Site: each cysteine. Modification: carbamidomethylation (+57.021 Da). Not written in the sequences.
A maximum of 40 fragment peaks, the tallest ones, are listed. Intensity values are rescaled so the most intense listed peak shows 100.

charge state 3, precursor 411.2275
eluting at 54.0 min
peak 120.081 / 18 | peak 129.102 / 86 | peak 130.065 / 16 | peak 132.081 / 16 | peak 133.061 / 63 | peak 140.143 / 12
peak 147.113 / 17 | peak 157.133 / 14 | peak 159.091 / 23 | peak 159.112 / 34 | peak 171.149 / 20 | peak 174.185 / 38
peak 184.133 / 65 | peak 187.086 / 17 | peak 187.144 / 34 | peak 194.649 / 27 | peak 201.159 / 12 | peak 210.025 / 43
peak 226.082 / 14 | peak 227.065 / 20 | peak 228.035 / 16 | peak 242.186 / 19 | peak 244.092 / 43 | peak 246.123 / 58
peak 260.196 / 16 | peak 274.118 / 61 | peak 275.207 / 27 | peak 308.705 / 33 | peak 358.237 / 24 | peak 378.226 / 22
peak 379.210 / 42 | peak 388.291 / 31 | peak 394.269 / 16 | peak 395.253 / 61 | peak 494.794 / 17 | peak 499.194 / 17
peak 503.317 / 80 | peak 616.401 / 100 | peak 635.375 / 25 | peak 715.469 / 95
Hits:
* DQSWVLDLKK [near certain]
Formula: C56H90N14O17 | Precursor error: -0.1 ppm | Bonds covered: 7 of 9 | Species: Candida albicans | Measured neutral mass: 1230.661 Da | Order not shown by the fragments: D1-Q2, S3-W4
Peak assignments:
peak 120.081 / 18 (?) | peak 129.102 / 86 (y1-H2O) | peak 130.065 / 16 (?) | peak 132.081 / 16 (?) | peak 133.061 / 63 (?) | peak 140.143 / 12 (?)
peak 147.113 / 17 (y1) | peak 157.133 / 14 (?) | peak 159.091 / 23 (W immonium) | peak 159.112 / 34 (?) | peak 171.149 / 20 (?) | peak 174.185 / 38 (?)
peak 184.133 / 65 (?) | peak 187.086 / 17 (?) | peak 187.144 / 34 (?) | peak 194.649 / 27 (y3++) | peak 201.159 / 12 (?) | peak 210.025 / 43 (?)
peak 226.082 / 14 (b2-H2O) | peak 227.065 / 20 (b2-NH3) | peak 228.035 / 16 (?) | peak 242.186 / 19 (LK internal) | peak 244.092 / 43 (b2) | peak 246.123 / 58 (SW-CO internal)
peak 260.196 / 16 (?) | peak 274.118 / 61 (SW internal) | peak 275.207 / 27 (y2) | peak 308.705 / 33 (y5++) | peak 358.237 / 24 (y6++) | peak 378.226 / 22 (?)
peak 379.210 / 42 (?) | peak 388.291 / 31 (y3) | peak 394.269 / 16 (?) | peak 395.253 / 61 (?) | peak 494.794 / 17 (y8++) | peak 499.194 / 17 (b4-H2O)
peak 503.317 / 80 (y4) | peak 616.401 / 100 (y5) | peak 635.375 / 25 (?) | peak 715.469 / 95 (y6)

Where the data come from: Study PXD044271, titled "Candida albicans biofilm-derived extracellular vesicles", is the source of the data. Species sampled: Candida albicans. Experimental condition: strain: SC5314; material: biofilm-derived extracellular vesicles; medium: RPMI 1640 with HEPES; time: 48 h biofilm growth. Proteolysis: trypsin. The peptides were measured on Q Exactive HF.